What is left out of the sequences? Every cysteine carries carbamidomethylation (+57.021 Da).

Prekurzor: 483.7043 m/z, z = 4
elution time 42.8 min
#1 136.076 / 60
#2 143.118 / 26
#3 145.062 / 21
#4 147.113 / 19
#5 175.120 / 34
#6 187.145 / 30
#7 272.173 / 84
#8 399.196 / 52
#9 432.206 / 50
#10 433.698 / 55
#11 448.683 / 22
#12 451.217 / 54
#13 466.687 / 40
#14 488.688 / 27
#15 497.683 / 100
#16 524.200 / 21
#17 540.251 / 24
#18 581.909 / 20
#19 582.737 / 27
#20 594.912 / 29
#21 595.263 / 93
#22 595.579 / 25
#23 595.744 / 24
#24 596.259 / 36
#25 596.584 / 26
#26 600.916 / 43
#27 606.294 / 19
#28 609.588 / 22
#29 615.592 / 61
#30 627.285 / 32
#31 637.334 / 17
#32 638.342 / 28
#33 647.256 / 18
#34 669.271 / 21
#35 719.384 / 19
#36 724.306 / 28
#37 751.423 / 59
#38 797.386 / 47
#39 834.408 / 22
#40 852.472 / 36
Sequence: SGNRPDVDDITEYCPR with a calcium ion in place of two protons (+37.947 Da) (unlocalised) 0.90
Source protein: Receptor-interacting serine/threonine-protein kinase 1 (RIPK1, Q13546) | Position in protein: 243-258 | Precursor neutral mass: 1930.788 Da
Explained peaks: 175.120: y1 +R, 272.173: y2 +P, 432.206: y3 +C, 595.263: y4 +Y, 724.306: y5 +E, 596.584: y14+++, 615.592: y15+++ +G, 145.062: b2 +SG, 627.285: b6, 497.683: b9++ +VDD[+37.9469], 669.271: b12++ +ITE, 595.744: b11-H2O++, 136.076: immonium Y

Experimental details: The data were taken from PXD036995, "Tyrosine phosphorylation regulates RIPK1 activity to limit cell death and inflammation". The biological material was derived from Homo sapiens. Sample details: strain: HEK293T; material: cells; genotype: overexpression of Flag-tagged human RIPK1; treatment: anti-Flag pull-down of Flag-RIPK1; extract: anti-Flag immunoprecipitate, in-gel tryptic digest. The peptides come from proteins digested with trypsin. Instrument: Orbitrap Fusion (fragmentation by HCD).